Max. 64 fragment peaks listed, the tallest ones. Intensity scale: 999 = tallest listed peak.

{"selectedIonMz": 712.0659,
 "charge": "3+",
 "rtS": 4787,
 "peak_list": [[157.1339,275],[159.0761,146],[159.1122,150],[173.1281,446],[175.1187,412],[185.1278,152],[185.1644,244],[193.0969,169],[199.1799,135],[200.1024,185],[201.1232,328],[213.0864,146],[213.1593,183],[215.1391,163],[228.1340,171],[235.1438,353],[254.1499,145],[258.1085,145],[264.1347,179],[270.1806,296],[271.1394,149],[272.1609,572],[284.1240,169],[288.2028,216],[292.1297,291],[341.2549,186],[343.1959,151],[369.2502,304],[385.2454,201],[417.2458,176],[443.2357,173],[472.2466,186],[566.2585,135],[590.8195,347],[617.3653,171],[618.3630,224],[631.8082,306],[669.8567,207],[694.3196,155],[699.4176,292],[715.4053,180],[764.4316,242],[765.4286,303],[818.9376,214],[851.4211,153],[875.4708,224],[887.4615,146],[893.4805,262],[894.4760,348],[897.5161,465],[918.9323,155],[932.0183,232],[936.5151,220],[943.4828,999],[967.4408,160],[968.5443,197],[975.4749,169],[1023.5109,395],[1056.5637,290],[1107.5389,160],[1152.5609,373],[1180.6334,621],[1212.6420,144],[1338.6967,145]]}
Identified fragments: b2 159.0761 | y1 175.1187 | b3-18 254.1499 | b3 272.1609 | PDA internal 284.1240 | b4 385.2454 | y11(2+) 590.8195 | y13(2+) 669.8567 | y6 699.4176 | y16(2+) 818.9376 | y17(2+) 875.4708 | y8 897.5161 | y18(2+) 932.0183 | y9 968.5443 | y11 1180.6334 | y13 1338.6967
Hits:
  TGILLANLGTPDAPTPEAVKR [very strong]
Modified residues: none; Theoretical neutral mass: 2133.1794 Da; Backbone bonds with an ion: 10 of 20; Protein's organism: Escherichia coli; Observed mass: 2133.176 Da

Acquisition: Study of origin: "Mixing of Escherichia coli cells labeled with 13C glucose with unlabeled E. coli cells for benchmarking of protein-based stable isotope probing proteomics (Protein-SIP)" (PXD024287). Sample: Escherichia coli. Sample conditions: strain: K-12; material: cell pellet; medium: M9 minimal medium with glucose. The proteins were cleaved with trypsin. For these measurements the instrument was Q Exactive Plus and fragmentation was done by HCD.